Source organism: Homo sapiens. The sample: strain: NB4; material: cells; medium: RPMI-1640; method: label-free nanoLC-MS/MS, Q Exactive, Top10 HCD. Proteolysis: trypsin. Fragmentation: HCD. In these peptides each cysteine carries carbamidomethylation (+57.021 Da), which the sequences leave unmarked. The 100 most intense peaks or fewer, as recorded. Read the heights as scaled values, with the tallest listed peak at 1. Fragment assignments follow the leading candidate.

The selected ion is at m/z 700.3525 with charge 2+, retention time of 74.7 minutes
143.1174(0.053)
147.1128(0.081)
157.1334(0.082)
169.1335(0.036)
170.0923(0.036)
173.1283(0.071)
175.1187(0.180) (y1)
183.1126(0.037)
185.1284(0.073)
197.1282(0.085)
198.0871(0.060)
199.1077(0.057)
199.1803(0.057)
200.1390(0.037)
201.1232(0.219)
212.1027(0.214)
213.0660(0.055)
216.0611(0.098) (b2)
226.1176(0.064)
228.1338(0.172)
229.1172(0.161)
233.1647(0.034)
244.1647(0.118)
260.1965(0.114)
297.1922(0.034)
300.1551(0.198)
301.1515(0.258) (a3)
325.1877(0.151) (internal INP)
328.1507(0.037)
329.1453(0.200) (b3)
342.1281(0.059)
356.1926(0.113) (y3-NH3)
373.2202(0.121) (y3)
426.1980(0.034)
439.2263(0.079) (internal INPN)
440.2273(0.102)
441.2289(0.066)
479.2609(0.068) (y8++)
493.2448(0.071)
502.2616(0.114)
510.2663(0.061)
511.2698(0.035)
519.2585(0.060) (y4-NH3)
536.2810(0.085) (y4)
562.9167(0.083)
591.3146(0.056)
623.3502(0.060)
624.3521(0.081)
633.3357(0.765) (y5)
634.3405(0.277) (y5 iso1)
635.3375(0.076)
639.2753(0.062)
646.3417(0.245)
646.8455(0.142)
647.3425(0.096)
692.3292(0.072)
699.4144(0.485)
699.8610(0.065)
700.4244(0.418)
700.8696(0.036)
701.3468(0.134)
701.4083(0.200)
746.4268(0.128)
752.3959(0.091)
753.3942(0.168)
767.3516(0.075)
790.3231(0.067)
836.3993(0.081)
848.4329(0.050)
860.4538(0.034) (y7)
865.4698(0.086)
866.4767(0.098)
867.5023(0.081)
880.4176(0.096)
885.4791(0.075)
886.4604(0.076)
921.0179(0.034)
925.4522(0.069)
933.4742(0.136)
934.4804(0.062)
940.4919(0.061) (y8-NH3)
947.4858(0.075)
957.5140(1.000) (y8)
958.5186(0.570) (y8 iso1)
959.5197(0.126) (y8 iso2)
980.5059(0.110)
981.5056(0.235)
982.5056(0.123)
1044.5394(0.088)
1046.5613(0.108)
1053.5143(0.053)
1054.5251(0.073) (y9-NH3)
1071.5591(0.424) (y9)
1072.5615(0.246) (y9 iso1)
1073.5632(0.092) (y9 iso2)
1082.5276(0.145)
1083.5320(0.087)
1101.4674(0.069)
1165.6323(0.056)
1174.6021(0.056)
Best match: (carb)-GDINPNIPYPTR, probability 0.99
Modifications: carbamylation on the N-terminus
Calculated mass: 1398.6892 Da
Protein: Carnitine O-palmitoyltransferase 1, liver isoform (CPT1A, P50416)
Location: 506-517
Species: Homo sapiens
Neutral mass: 1398.690 Da
Order not fixed by the main ion series: G1-D2, N6-I7, P10-T11